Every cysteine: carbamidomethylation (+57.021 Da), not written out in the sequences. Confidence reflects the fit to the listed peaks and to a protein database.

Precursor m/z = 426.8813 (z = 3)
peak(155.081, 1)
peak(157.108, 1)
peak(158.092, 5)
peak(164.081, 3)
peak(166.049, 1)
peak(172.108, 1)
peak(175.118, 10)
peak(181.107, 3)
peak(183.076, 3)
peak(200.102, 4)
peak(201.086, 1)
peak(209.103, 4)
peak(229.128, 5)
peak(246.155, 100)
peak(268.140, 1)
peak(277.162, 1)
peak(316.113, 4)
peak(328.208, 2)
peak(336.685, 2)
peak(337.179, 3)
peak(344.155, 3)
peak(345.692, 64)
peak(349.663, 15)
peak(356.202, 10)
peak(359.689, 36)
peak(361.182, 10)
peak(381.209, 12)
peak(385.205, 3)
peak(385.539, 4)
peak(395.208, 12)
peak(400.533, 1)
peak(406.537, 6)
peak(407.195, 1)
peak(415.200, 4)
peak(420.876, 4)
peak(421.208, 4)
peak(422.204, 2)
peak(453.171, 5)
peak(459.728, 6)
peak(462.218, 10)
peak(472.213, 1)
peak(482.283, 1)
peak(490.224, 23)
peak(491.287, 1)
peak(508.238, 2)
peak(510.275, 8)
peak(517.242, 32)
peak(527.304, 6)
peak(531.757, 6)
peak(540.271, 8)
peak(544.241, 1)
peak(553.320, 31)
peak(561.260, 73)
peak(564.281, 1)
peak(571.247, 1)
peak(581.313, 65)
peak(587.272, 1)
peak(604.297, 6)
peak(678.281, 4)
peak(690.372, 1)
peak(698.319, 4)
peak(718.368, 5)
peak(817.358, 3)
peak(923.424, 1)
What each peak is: y1 +R at 175.118, y2 +A at 246.155, y3 +D at 361.182, y4 +E at 490.224, y5 +A at 561.260, y6 +H at 698.319, y6(2+) at 349.663, y9 +PGA at 923.424, y9(2+) at 462.218, y10(2+) +R at 540.271, y11(2+) +Q at 604.297, b2 +AQ at 200.102, b3 +R at 356.202, b5 +PG at 510.275, b6 +A at 581.313, b7 +H at 718.368, b7(2+) at 359.689, b8(2+) +A at 395.208, b9(2+) +E at 459.728, b10(2+) +D at 517.242, y1-H2O at 157.108, y1-NH3 at 158.092, y2-NH3 at 229.128, y3-NH3 at 344.155, y4-H2O at 472.213, y10-NH3(2+) at 531.757, b2-NH3 at 183.076, b6-NH3 at 564.281, b10-H2O(2+) at 508.238, a2 at 172.108, a3 at 328.208, a5 at 482.283, a6 at 553.320, a7 at 690.372, precursor-H2O(3+) at 420.876, precursor-NH3(3+) at 421.208, internal PG at 155.081, internal AH-CO at 181.107, internal AE at 201.086, internal AH at 209.103, internal AED at 316.113, internal HAED at 453.171
Call: AQRPGAHAEDAR - 99%
Modifications: none | Elemental formula: C51H83N21O18 | Protein: Tyrosine-protein phosphatase non-receptor type 18 (PTPN18, Q99952) | Precursor neutral mass: 1277.622 Da | Residues whose order the peaks leave open: P4-G5

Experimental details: The sample was prepared from Homo sapiens. Enzyme: trypsin. MS/MS fragmentation: HCD.